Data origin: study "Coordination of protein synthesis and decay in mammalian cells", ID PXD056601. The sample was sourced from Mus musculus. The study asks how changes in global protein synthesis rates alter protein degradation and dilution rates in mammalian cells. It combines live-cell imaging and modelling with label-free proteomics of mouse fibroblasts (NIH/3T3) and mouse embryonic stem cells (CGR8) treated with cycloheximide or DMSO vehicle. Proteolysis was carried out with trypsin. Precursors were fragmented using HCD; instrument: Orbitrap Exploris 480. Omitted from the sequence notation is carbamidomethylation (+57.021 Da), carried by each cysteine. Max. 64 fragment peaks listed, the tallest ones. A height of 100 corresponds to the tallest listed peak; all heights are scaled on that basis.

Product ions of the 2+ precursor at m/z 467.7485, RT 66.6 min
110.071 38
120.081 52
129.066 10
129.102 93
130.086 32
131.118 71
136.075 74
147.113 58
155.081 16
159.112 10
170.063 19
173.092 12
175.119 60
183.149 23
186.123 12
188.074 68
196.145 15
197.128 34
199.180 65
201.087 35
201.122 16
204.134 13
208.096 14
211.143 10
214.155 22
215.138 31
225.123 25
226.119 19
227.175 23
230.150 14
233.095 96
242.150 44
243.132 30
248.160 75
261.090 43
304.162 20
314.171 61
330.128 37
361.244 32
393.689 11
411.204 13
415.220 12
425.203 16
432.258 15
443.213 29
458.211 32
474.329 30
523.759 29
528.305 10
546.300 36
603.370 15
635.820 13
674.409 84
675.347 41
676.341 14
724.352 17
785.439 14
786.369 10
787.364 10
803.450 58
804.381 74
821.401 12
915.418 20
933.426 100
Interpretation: MEAELITK
Chance of being right: 0.99
Mods: none
Elemental formula: C40H71N9O14S
Error: -1.8 ppm
Bond coverage: 7 of 7
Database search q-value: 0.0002
Species: Mus musculus
Residues whose order the peaks leave open: none
Marked peaks: 147.113 -> y1 | 248.160 -> y2 | 361.244 -> y3 | 474.329 -> y4 | 603.370 -> y5 | 674.409 -> y6 | 803.450 -> y7 | 261.090 -> b2 | 129.102 -> y1-H2O | 130.086 -> y1-NH3 | 230.150 -> y2-H2O | 785.439 -> y7-H2O | 233.095 -> a2 | 314.171 -> AEL internal | 330.128 -> EAE internal | 443.213 -> EAEL internal
Apparently also in the isolation window: LQLLEEENKER/3 at m/z 467.58, with 175.119 -> y1 | 242.150 -> b2 | 304.162 -> y2 | 432.258 -> y3 | 546.300 -> y4 | 804.381 -> y6 | 933.426 -> y7